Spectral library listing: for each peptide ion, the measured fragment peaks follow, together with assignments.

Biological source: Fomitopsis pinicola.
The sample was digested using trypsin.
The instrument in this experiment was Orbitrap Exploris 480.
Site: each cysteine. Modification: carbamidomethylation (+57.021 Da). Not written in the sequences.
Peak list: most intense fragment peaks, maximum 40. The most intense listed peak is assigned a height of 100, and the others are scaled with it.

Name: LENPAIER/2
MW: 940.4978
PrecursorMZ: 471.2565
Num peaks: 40
120.081 19
129.103 19
130.086 7
136.076 7
141.102 7
147.113 12
171.150 43
175.119 39 y1
185.165 83
197.128 14
199.144 14
199.181 9
213.160 17
215.140 34 a2
226.529 11
226.560 44
243.135 27 b2
282.897 7
288.204 11
293.173 10 y5^2
376.892 28
377.845 9
378.888 22
394.901 15
396.895 9
455.261 10
456.296 14
472.877 18
488.285 10 y4
490.886 15
585.336 40 y5
628.375 13
662.342 10
674.354 9
699.374 35 y6
731.369 100
742.423 59
773.422 7
828.420 10 y7
844.460 18
Confidence in the match: confident, 99%

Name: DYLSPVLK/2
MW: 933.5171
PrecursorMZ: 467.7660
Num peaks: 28
120.081 22
129.102 11 y1-H2O
130.086 6 y1-NH3
136.076 30 Imm-Y
147.113 10 y1
174.492 6
197.130 6 PV internal
206.081 5
226.121 5
226.528 21
226.559 100
226.896 6
244.083 8
251.103 94 a2
253.632 6
260.197 12 y2
261.156 5
279.098 9 b2
284.161 13 SPV internal
372.260 7
397.242 9
449.828 8
449.970 11
456.321 15 y4
543.352 16 y5
566.367 18
656.436 22 y6
657.428 9
Confidence in the match: confident, 99%